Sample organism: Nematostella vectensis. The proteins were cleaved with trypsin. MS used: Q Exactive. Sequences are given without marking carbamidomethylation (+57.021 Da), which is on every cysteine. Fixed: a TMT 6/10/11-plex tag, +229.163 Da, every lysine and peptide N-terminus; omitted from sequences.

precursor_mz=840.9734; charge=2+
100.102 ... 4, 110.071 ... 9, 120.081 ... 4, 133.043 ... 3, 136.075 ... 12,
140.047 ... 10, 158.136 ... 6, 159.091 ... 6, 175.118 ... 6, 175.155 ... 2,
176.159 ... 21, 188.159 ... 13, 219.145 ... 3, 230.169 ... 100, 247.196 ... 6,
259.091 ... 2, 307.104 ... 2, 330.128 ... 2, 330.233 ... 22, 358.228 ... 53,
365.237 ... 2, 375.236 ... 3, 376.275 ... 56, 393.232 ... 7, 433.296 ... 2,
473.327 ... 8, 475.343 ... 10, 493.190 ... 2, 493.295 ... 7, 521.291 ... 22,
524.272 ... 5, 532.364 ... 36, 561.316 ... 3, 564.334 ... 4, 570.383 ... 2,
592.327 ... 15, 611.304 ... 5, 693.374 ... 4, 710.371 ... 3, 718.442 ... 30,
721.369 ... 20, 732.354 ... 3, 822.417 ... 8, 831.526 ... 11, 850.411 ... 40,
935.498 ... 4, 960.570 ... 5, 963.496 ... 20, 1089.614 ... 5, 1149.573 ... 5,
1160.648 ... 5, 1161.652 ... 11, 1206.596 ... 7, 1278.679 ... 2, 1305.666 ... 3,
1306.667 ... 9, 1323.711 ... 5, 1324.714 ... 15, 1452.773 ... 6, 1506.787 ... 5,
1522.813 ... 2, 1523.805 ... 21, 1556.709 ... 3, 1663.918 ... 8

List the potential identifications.
QYAEEIWGVK
Confidence: 0.99
Also possible: -

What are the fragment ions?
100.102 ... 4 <?>, 110.071 ... 9 <?>, 120.081 ... 4 <?>, 133.043 ... 3 <?>, 136.075 ... 12 <Imm-Y>,
140.047 ... 10 <?>, 158.136 ... 6 <?>, 159.091 ... 6 <Imm-W>, 175.118 ... 6 <?>, 175.155 ... 2 <?>,
176.159 ... 21 <?>, 188.159 ... 13 <?>, 219.145 ... 3 <?>, 230.169 ... 100 <whole tag>, 247.196 ... 6 <?>,
259.091 ... 2 <int. EE>, 307.104 ... 2 <?>, 330.128 ... 2 <int. AEE>, 330.233 ... 22 <a1>, 358.228 ... 53 <b1>,
365.237 ... 2 <?>, 375.236 ... 3 <?>, 376.275 ... 56 <y1>, 393.232 ... 7 <?>, 433.296 ... 2 <?>,
473.327 ... 8 <?>, 475.343 ... 10 <y2>, 493.190 ... 2 <int. YAEE>, 493.295 ... 7 <a2>, 521.291 ... 22 <b2>,
524.272 ... 5 <?>, 532.364 ... 36 <y3>, 561.316 ... 3 <?>, 564.334 ... 4 <a3>, 570.383 ... 2 <?>,
592.327 ... 15 <b3>, 611.304 ... 5 <?>, 693.374 ... 4 <a4>, 710.371 ... 3 <?>, 718.442 ... 30 <y4>,
721.369 ... 20 <b4>, 732.354 ... 3 <?>, 822.417 ... 8 <a5>, 831.526 ... 11 <y5>, 850.411 ... 40 <b5>,
935.498 ... 4 <a6>, 960.570 ... 5 <y6>, 963.496 ... 20 <b6>, 1089.614 ... 5 <y7>, 1149.573 ... 5 <b7>,
1160.648 ... 5 <y8>, 1161.652 ... 11 <?>, 1206.596 ... 7 <b8>, 1278.679 ... 2 <?>, 1305.666 ... 3 <b9>,
1306.667 ... 9 <?>, 1323.711 ... 5 <y9>, 1324.714 ... 15 <?>, 1452.773 ... 6 <?>, 1506.787 ... 5 <?>,
1522.813 ... 2 <?>, 1523.805 ... 21 <?>, 1556.709 ... 3 <?>, 1663.918 ... 8 <?>

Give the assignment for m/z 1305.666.
The signal at m/z 1305.666 is annotated b9: the first 9 residues (QYAEEIWGV), charge 1+.

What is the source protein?
Alpha-1,4 glucan phosphorylase (NEMVEDRAFT_v1g149999, A7T8B9), residues 149 to 158.

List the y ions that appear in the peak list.
y1, y2, y3, y4, y5, y6, y7, y8 and y9.